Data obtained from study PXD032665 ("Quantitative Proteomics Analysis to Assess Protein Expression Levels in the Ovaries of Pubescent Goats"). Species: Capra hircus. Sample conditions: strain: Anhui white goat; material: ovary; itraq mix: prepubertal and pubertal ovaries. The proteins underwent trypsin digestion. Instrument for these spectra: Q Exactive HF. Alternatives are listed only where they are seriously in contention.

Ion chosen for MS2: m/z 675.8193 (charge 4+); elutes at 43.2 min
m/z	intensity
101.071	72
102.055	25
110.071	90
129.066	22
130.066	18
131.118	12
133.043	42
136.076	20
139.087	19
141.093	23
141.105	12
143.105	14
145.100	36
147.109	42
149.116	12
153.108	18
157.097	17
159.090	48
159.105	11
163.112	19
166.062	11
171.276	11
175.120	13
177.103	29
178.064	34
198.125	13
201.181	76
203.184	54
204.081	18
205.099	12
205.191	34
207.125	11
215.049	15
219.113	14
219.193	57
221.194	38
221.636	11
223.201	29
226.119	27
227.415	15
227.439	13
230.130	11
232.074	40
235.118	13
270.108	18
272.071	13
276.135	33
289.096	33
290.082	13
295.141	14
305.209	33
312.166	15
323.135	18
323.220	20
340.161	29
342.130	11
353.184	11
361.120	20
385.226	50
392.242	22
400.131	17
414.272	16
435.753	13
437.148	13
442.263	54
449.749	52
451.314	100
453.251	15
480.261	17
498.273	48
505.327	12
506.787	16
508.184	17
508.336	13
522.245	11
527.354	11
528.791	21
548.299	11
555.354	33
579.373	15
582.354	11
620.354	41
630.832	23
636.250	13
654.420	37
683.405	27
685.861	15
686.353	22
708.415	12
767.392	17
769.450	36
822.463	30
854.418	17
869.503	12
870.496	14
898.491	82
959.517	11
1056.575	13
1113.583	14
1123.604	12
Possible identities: {"AC(cam)EFAGFQC(cam)QIQFGPHNEQK(itraq8)": 0.99}
Formula: C111[13C]7H174N33[15N]O35S2
Calculated monoisotopic mass: 2699.2527 Da
Precursor error: -1.7 ppm
Backbone bonds with an ion: 12 of 19
Annotated peaks: y1 451.314 | y2 579.373 | y3 708.415 | y4 822.463 | y5 959.517 | y5(2+) 480.261 | y6 1056.575 | y6(2+) 528.791 | y7 1113.583 | y8(2+) 630.832 | b2 232.074 | b3 361.120 | b4 508.184 | b6 636.250 | y7-H2O(2+) 548.299 | y9-H2O(2+) 685.861 | y9-NH3(2+) 686.353 | a2 204.081 | int(FAG) 276.135 | int(C(cam)EF) 437.148 | Q immonium 101.071 | E immonium 102.055 | H immonium 110.071 | C(cam) immonium 133.043 | intact tag 305.209